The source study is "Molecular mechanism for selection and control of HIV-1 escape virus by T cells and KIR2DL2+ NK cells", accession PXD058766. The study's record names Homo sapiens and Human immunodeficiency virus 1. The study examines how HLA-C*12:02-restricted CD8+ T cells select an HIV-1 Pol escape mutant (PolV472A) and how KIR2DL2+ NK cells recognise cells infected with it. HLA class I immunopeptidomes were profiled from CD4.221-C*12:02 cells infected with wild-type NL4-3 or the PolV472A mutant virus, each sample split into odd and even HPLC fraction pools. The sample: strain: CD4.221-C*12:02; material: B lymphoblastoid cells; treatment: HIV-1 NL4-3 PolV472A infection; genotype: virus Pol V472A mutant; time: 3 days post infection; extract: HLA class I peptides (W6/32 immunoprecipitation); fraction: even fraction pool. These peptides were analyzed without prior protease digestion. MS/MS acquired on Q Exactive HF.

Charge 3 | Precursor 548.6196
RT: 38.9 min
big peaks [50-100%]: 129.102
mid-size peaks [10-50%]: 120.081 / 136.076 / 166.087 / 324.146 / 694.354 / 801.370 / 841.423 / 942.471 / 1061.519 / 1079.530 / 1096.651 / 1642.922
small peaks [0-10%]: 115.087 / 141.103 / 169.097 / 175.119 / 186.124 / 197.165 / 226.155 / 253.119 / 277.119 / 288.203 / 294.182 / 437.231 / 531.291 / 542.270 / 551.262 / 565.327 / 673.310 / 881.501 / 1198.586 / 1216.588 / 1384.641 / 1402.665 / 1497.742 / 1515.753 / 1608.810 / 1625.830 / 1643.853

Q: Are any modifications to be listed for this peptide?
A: No modification to report.

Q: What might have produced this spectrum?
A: {"KIWHHTFYNELR": 0.99}

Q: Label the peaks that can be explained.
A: {"Imm-F": 120.081, "Imm-Y": 136.076, "y1": 175.119, "y2": 288.203, "internal IWH": 437.231, "y4": 531.291, "b4": 565.327, "y5": 694.354, "y6": 841.423, "y7": 942.471, "y8-H2O": 1061.519, "y8": 1079.530, "y9-H2O": 1198.586, "y9": 1216.588, "y10": 1402.665, "y11-H2O": 1497.742, "y11": 1515.753, "prec": 1643.853}

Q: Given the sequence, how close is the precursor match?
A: Calc. m/z 548.6196, error +0.1 ppm.

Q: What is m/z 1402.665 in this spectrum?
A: Ion: y10. m/z: 1402.665. Corresponds to the last 10 residues (WHHTFYNELR), charge 1+.

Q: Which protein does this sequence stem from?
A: Actin, cytoplasmic 2 (ACTG1, P63261, Homo sapiens), residues 84 to 95 (other genes whose proteins hold it: 8).